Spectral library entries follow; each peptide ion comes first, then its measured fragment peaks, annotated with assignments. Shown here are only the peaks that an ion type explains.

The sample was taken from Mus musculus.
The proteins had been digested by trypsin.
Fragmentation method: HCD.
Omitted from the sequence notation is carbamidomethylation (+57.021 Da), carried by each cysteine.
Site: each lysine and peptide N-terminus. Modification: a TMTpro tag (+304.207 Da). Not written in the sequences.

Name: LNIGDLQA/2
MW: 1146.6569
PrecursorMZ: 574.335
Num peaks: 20
200.103 17 y2-18
201.087 13 y2-17
201.123 4 int(DL-28)
218.114 8 y2
229.118 2 int(DL)
242.150 6 int(LQ)
286.140 5 int(IGD)
305.215 1 cleaved tag
314.171 2 y3-17
390.303 1 a1
418.299 8 b1
532.341 32 b2
617.431 3 a3
645.426 10 b3
685.420 2 b4-17
702.447 8 b4
800.447 3 b5-17
817.471 100 b5
902.563 3 a6
930.558 19 b6
Confidence: secure, 99%

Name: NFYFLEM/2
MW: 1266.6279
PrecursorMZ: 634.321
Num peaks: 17
120.081 68 F immonium
136.076 43 Y immonium
150.058 16 y1
215.139 9 int(LE-28)
233.165 6 int(FL-28)
243.134 10 int(LE)
261.091 28 y2-18
261.160 5 int(FL)
419.259 15 b1
538.329 7 a2
566.326 50 b2
701.396 12 a3
729.389 100 b3
848.465 18 a4
876.458 96 b4
961.545 4 a5
989.542 23 b5
Confidence: secure, 99%